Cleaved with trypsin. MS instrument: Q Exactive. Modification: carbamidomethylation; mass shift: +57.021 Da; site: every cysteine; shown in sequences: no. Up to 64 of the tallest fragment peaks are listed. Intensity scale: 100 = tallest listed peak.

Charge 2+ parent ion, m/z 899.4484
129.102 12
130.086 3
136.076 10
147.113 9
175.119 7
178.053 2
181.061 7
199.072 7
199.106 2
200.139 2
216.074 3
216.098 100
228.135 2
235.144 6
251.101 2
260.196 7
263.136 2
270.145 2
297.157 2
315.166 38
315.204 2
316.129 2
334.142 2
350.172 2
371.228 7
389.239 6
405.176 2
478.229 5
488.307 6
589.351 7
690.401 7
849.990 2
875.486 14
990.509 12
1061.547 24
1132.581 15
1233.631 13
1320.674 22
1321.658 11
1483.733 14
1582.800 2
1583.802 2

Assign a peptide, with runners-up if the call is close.
SQVYSTAADGQTTVEIK
Chance of being right: 99%

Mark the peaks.
147.113: y1, 260.196: y2, 389.239: y3, 488.307: y4, 589.351: y5, 690.401: y6, 875.486: y8, 990.509: y9, 1061.547: y10, 1132.581: y11, 1233.631: y12, 1320.674: y13, 1483.733: y14, 1582.800: y15, 216.098: b2, 315.166: b3, 478.229: b4, 129.102: y1-H2O, 130.086: y1-NH3, 371.228: y3-H2O, 199.072: b2-NH3, 297.157: b3-H2O, 200.139: int QV-CO, 228.135: int QV, 235.144: int VY-CO, 251.101: int YS, 263.136: int VY, 350.172: int VYS, 136.076: immonium Y, 1583.802: y15 iso1

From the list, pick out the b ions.
b2, b3 and b4.